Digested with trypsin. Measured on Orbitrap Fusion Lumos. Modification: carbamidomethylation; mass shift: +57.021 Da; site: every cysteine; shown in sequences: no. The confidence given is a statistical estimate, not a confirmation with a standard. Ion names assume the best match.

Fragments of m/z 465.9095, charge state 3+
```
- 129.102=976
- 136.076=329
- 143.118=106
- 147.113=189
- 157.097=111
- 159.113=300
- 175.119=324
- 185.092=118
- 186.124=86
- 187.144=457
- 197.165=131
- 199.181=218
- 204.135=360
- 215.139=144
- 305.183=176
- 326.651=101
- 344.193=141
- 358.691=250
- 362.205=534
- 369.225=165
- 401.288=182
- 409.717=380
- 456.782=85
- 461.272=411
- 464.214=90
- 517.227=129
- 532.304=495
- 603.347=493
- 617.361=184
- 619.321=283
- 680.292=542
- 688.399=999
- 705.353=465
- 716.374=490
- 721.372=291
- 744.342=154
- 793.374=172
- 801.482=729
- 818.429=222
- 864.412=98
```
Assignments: 147.113 = y1 +K, 204.135 = y2 +G, 305.183 = y3 +T, 362.205 = y4 +G, 461.272 = y5 +V, 532.304 = y6 +A, 603.347 = y7 +A, 517.227 = b5, 680.292 = b6 +Y, 793.374 = b7 +L, 864.412 = b8 +A, 129.102 = y1-H2O, 186.124 = y2-H2O, 344.193 = y4-H2O, 464.214 = int(KGN(+0.98)Y), 136.076 = Imm-Y
Peptide candidates:
#1 TDKGN(+0.98)YLAAVGTGK (prob. 0.95)
Modified residues: deamidation on N5
Monoisotopic mass: 1394.7042 Da
Precursor error: +1.8 ppm
Share of listed intensity explained: 43%
Order not fixed by the main ion series: T1-N5